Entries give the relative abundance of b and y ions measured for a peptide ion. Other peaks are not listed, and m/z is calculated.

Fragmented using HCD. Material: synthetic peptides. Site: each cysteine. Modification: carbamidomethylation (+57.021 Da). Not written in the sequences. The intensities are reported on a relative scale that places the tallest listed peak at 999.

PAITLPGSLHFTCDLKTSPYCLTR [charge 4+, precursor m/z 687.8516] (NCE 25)
169.097: 524 (b2), 175.119: 37 (y1)
282.181: 246 (b3), 383.229: 113 (b4)
405.202: 57 (y6++), 494.285: 69 (b10++)
496.313: 128 (b5), 499.242: 13 (y8++)
549.281: 22 (y4), 563.290: 49 (y9++)
567.819: 18 (b11++), 618.326: 63 (b17+++)
618.343: 63 (b12++), 619.832: 308 (y10++)
633.634: 36 (y15+++), 647.336: 68 (b18+++)
671.329: 43 (y16+++), 677.345: 37 (y11++)
698.358: 19 (b13++), 700.340: 16 (y17+++)
719.347: 31 (y18+++), 751.698: 999 (y19+++)
755.872: 181 (b14++), 757.361: 39 (y12++)
789.393: 204 (y20+++), 807.884: 61 (y13++)
809.397: 176 (y6), 812.414: 83 (b15++)
823.075: 286 (y21+++), 860.770: 345 (y22+++)
876.461: 32 (b16++), 881.419: 120 (y14++)
884.449: 117 (y23+++), 896.429: 101 (y7)
949.948: 52 (y15++), 997.477: 165 (y8)
1078.517: 19 (y18++), 1127.043: 243 (y19++)

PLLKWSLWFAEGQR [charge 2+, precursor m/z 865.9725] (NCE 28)
175.119: 69 (y1), 211.144: 374 (b2)
324.228: 361 (b3), 360.199: 131 (y3)
452.323: 356 (b4), 489.242: 53 (y4)
560.279: 111 (y5), 638.402: 200 (b5)
704.362: 265 (y11++), 707.347: 201 (y6)
725.434: 62 (b6), 760.904: 220 (y12++)
817.446: 82 (y13++), 838.519: 79 (b7)
893.426: 398 (y7), 1006.510: 178 (y8)
1024.598: 84 (b8), 1093.542: 662 (y9)
1279.622: 999 (y10), 1371.746: 59 (b11)
1407.717: 201 (y11), 1520.801: 59 (y12)

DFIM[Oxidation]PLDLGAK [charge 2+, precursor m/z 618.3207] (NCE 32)
147.113: 78 (y1), 218.150: 16 (y2)
263.103: 345 (b2), 275.171: 77 (y3)
357.213: 14 (y7++), 376.187: 143 (b3)
388.255: 161 (y4), 430.731: 80 (y8++)
487.273: 26 (y9++), 503.282: 88 (y5)
523.222: 37 (b4), 560.807: 31 (y10++)
616.366: 44 (y6), 713.419: 999 (y7)
860.455: 268 (y8), 973.539: 52 (y9)

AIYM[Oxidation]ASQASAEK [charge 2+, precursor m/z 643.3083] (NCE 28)
147.113: 58 (y1), 185.128: 238 (b2)
276.155: 51 (y2), 347.193: 75 (y3)
348.192: 185 (b3), 434.225: 139 (y4)
469.716: 89 (y9++), 495.227: 93 (b4)
505.262: 126 (y5), 551.248: 729 (y10++)
566.264: 41 (b5), 607.790: 28 (y11++)
633.320: 93 (y6), 653.296: 15 (b6)
720.352: 475 (y7), 781.355: 16 (b7)
791.389: 999 (y8), 852.392: 20 (b8)
938.425: 462 (y9), 939.424: 118 (b9)
1010.461: 11 (b10), 1101.488: 520 (y10)

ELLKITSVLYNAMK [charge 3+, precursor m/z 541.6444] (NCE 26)
147.113: 75 (y1), 278.153: 29 (y2)
313.652: 40 (y5++), 349.190: 26 (y3)
370.194: 206 (y6++), 463.233: 205 (y4)
463.244: 205 (y8++), 626.297: 999 (y5)
634.358: 25 (y11++), 690.900: 125 (y12++)
739.381: 697 (y6), 785.477: 88 (b7)
838.449: 54 (y7), 884.545: 104 (b8)
925.481: 32 (y8), 997.629: 25 (b9)

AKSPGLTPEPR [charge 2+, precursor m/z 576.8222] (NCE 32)
175.119: 47 (y1), 200.139: 551 (b2)
272.172: 310 (y2), 287.171: 284 (b3)
433.740: 298 (y8++), 477.256: 201 (y9++)
498.267: 242 (y4), 541.304: 55 (y10++)
554.330: 28 (b6), 599.315: 204 (y5)
655.377: 19 (b7), 712.399: 52 (y6)
769.420: 161 (y7), 866.473: 999 (y8)
881.473: 62 (b9), 953.505: 659 (y9)

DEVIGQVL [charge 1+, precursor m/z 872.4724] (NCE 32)
132.102: 52 (y1), 231.170: 108 (y2)
245.077: 999 (b2), 344.145: 887 (b3)
359.229: 14 (y3), 457.229: 140 (b4)
514.251: 68 (b5), 529.334: 14 (y5)
642.309: 53 (b6), 741.378: 35 (b7)

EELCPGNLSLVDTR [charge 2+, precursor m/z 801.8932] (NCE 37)
175.119: 82 (y1), 259.092: 572 (b2)
276.167: 999 (y2), 372.177: 101 (b3)
391.194: 84 (y3), 490.262: 55 (y4)
532.207: 10 (b4), 536.293: 35 (y10++)
603.346: 67 (y5), 616.309: 11 (y11++)
690.378: 200 (y6), 803.462: 101 (y7)
917.505: 68 (y8), 974.527: 139 (y9)
1071.579: 983 (y10), 1231.610: 109 (y11)
1344.694: 28 (y12)

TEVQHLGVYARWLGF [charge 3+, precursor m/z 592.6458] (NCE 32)
166.086: 557 (y1), 223.108: 372 (y2)
231.098: 860 (b2), 298.145: 55 (b5++)
330.166: 93 (b3), 383.198: 42 (b7++)
456.740: 31 (y7++), 458.225: 48 (b4)
522.271: 13 (y4), 595.283: 202 (b5)
627.833: 200 (b11++), 659.856: 456 (y11++)
678.372: 194 (y5), 708.367: 114 (b6)
720.873: 166 (b12++), 723.886: 44 (y12++)
749.409: 543 (y6), 765.389: 292 (b7)
773.420: 233 (y13++), 777.415: 61 (b13++)
805.926: 135 (b14++), 837.941: 118 (y14++)
864.457: 188 (b8), 912.473: 883 (y7)
1011.541: 149 (y8), 1027.521: 17 (b9)
1068.562: 999 (y9), 1181.647: 411 (y10)
1318.705: 165 (y11)

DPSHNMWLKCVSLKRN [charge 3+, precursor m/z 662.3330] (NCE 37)
133.061: 943 (y1), 213.087: 285 (b2)
289.162: 82 (y2), 417.257: 170 (y3)
437.178: 123 (b4), 438.740: 125 (y7++)
502.787: 150 (y8++), 530.341: 146 (y4)
551.221: 220 (b5), 559.329: 96 (y9++)
617.373: 797 (y5), 682.261: 250 (b6)
716.441: 685 (y6), 717.889: 173 (y11++)
774.911: 213 (y12++), 843.440: 190 (y13++)
868.341: 187 (b7), 876.472: 999 (y7)
886.956: 176 (y14++), 1004.567: 407 (y8)

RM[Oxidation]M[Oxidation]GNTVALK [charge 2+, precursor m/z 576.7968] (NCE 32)
147.113: 999 (y1), 260.197: 456 (y2)
331.234: 362 (y3), 362.149: 254 (b6++)
411.683: 128 (b7++), 430.302: 44 (y4)
447.202: 118 (b8++), 622.244: 60 (b5)
723.291: 235 (b6), 822.360: 246 (b7)
893.397: 562 (b8), 1006.481: 268 (b9)

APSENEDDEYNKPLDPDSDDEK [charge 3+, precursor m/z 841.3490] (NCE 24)
147.113: 76 (y1), 169.097: 214 (b2)
256.129: 80 (b3), 276.155: 356 (y2)
385.172: 140 (b4), 391.182: 91 (y3)
403.164: 32 (y7++), 499.215: 74 (b5)
565.746: 341 (y10++), 593.241: 151 (y5)
628.257: 84 (b6), 629.794: 133 (y11++)
686.815: 61 (y12++), 743.284: 68 (b7)
745.307: 59 (b13++), 768.347: 82 (y13++)
801.850: 38 (b14++), 805.321: 999 (y7)
832.868: 196 (y14++), 858.311: 130 (b8)
859.363: 393 (b15++), 890.381: 116 (y15++)
920.348: 188 (y8), 947.895: 140 (y16++)
965.403: 46 (b17++), 987.354: 197 (b9)
1012.416: 167 (y17++), 1033.432: 75 (y9)
1069.438: 274 (y18++), 1123.946: 150 (b20++)
1130.485: 878 (y10), 1133.959: 121 (y19++)
1150.417: 124 (b10), 1177.475: 489 (y20++)
1264.460: 147 (b11), 1372.623: 31 (y12)
1392.555: 84 (b12)

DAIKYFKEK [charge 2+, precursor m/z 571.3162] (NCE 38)
147.113: 438 (y1), 187.071: 539 (b2)
300.155: 140 (b3), 404.250: 457 (y3)
421.742: 132 (y6++), 428.250: 44 (b4)
478.284: 59 (y7++), 513.803: 43 (y8++)
551.319: 449 (y4), 591.314: 257 (b5)
714.382: 999 (y5), 738.382: 100 (b6)
842.477: 714 (y6), 955.561: 86 (y7)